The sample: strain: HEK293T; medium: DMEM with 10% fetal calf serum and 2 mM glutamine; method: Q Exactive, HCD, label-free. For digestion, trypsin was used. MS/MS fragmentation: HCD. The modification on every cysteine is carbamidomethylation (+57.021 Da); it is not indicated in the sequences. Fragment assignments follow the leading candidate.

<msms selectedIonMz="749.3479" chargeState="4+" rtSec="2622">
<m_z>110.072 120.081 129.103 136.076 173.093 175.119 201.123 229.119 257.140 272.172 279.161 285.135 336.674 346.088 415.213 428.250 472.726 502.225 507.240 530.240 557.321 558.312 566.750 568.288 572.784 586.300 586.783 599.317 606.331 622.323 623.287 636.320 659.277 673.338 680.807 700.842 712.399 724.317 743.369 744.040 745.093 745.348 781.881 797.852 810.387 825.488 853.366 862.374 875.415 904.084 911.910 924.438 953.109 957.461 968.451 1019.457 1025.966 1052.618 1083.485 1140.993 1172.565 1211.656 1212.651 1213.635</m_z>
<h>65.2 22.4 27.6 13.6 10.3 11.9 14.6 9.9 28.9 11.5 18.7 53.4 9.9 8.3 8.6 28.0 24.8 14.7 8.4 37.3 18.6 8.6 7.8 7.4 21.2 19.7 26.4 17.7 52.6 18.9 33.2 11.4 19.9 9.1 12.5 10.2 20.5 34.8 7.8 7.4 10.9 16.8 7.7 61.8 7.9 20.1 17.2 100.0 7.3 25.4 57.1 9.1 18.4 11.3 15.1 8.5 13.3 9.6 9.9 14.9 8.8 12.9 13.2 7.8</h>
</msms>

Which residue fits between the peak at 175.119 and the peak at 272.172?
The residue matching the gap of 97.053 is proline (P), residue mass 97.053.

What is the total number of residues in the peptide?
25 residues in total.

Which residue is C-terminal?
Arginine, symbol R.

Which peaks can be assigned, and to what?
175.119 → y1
272.172 → y2
557.321 → y4
279.161 → y4^2
336.674 → y5^2
502.225 → y8^2
566.750 → y9^2
623.287 → y10^2
680.807 → y11^2
724.317 → y12^2
797.852 → y13^2
862.374 → y14^2
911.910 → y15^2
968.451 → y16^2
1025.966 → y17^2
1083.485 → y18^2
1140.993 → y19^2
904.084 → y23^3
953.109 → y24^3
285.135 → b2
586.300 → b5
415.213 → b7^2
472.726 → b8^2
530.240 → b9^2
1172.565 → b10
586.783 → b10^2
636.320 → b11^2
700.842 → b12^2
853.366 → y14-H2O^2
568.288 → b5-H2O
257.140 → a2
745.093 → p-NH3^4
201.123 → internal DL-CO
229.119 → internal DL
346.088 → internal DDD
110.072 → immonium H
120.081 → immonium F
745.348 → p-NH3^4 iso1

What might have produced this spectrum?
- HFSTLKDDDLVEFSDLESEDDERPR	very high, 99%